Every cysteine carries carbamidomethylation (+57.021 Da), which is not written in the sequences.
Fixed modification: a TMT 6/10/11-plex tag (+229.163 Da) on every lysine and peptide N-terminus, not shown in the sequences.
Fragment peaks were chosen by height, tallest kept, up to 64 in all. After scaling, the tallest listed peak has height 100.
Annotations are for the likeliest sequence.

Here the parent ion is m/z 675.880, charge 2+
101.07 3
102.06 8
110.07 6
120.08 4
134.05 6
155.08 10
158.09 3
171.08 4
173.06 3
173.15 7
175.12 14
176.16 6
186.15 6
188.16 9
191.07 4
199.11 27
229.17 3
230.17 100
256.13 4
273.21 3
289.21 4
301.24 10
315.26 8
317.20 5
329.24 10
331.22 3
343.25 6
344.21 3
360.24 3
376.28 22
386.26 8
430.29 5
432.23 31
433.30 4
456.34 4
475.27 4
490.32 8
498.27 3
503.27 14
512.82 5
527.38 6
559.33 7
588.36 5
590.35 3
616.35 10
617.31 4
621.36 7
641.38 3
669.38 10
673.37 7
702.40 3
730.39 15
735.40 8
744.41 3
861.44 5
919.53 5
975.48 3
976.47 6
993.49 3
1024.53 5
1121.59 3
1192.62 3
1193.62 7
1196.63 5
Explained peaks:
- y1, 376.28
- y2, 490.32
- y3, 621.36
- y4, 735.40
- y6, 919.53
- b1, 317.20
- b2, 432.23
- b3, 503.27
- b4, 616.35
- b5, 730.39
- b6, 861.44
- b7, 975.48
- a1, 289.21
- a3, 475.27
- a4, 588.36
- a5, 702.40
- tag ion, 230.17
Leading candidate: SN[Deamidated]ALNMNK [confident, 99%]
Formula: C51[13C]8H101N13[15N]2O18S; Calculated monoisotopic mass: 1349.7379 Da; Matched intensity: 47%; Backbone bonds with an ion: 7 of 7; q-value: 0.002; Order taken from the database: none

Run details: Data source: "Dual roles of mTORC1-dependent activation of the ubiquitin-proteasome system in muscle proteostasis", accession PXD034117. Species of origin: Mus musculus. The sample: material: skeletal muscle. The peptides come from proteins digested with trypsin. The mass spectrometer was Q Exactive HF.